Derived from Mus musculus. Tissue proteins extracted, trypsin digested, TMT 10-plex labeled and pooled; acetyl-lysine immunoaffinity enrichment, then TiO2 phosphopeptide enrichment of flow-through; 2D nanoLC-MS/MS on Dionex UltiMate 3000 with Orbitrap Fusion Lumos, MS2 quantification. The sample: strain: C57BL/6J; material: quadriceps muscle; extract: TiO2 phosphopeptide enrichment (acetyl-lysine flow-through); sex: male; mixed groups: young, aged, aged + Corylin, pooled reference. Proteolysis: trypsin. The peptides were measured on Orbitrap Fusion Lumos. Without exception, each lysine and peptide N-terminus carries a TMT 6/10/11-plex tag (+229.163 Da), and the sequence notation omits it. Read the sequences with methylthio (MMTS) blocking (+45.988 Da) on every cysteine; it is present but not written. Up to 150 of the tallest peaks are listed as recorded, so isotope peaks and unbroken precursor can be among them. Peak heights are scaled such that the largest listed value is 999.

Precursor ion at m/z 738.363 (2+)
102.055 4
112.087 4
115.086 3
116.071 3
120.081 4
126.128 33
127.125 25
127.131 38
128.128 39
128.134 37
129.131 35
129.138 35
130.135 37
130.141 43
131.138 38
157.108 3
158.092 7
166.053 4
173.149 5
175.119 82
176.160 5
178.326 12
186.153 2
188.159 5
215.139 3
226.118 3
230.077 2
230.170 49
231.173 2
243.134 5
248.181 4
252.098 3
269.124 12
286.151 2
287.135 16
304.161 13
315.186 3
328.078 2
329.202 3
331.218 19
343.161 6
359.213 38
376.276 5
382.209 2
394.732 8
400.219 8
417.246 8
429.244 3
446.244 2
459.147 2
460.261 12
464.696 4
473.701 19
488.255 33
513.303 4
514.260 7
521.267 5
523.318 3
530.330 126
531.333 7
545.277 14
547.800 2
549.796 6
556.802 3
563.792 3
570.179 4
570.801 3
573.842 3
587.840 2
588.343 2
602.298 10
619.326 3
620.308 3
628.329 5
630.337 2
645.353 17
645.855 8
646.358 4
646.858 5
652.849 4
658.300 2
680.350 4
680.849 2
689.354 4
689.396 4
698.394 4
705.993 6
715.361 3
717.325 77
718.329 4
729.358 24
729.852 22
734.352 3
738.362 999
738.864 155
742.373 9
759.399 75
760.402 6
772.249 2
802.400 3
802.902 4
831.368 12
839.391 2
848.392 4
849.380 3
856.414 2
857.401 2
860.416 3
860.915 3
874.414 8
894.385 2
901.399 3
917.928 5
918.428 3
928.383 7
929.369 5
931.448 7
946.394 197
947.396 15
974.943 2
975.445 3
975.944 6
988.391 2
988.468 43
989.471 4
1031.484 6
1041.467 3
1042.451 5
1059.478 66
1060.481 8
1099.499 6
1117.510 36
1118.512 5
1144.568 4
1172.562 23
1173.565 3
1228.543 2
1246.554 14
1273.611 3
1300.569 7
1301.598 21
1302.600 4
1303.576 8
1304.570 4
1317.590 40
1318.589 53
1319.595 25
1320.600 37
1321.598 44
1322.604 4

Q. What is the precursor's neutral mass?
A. 1474.711 Da, obtained as 2 × (m/z − 1.00728).

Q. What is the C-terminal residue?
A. Residue: arginine (R).

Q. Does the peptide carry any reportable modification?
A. Yes, it has deamidation on Q1.

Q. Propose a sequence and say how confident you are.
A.
1) Q(deam)EGGDNDLIER	near certain, 99%

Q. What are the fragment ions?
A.
imm. E 102.055
imm. R-NH3 112.087
reporter 126.128
reporter 127.125
reporter 127.131
reporter 128.128
reporter 128.134
reporter 129.131
reporter 129.138
reporter 130.135
reporter 130.141
reporter 131.138
y1-H2O 157.108
y1-NH3 158.092
y1 175.119
internal IE-CO 215.139
internal DN 230.077
intact tag 230.170
intact tag+i 231.173
internal IE 243.134
y2-H2O 286.151
y2-NH3 287.135
y2 304.161
a1 331.218
internal NDL 343.161
b1 359.213
y3-NH3 400.219
y3 417.246
a2 460.261
b2 488.255
y4-NH3 513.303
y4 530.330
y4+i 531.333
b3 545.277
b4 602.298
y5-NH3 628.329
y5 645.353
y5+i 646.358
b5 717.325
b5+i 718.329
prec-H2O^2 729.358
prec^2 738.362
prec^2+i 738.864
y6-NH3 742.373
y6 759.399
y6+i 760.402
b6 831.368
y7-H2O 856.414
y7-NH3 857.401
b7-H2O 928.383
b7-NH3 929.369
y8 931.448
b7 946.394
b7+i 947.396
y9 988.468
y9+i 989.471
a8 1031.484
b8-H2O 1041.467
b8-NH3 1042.451
b8 1059.478
b8+i 1060.481
y10-H2O 1099.499
y10 1117.510
y10+i 1118.512
a9 1144.568
b9 1172.562
b9+i 1173.565
a10 1273.611
b10 1301.598
b10+i 1302.600

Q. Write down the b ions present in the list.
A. b1, b2, b3, b4, b5, b6, b7, b8, b9 and b10.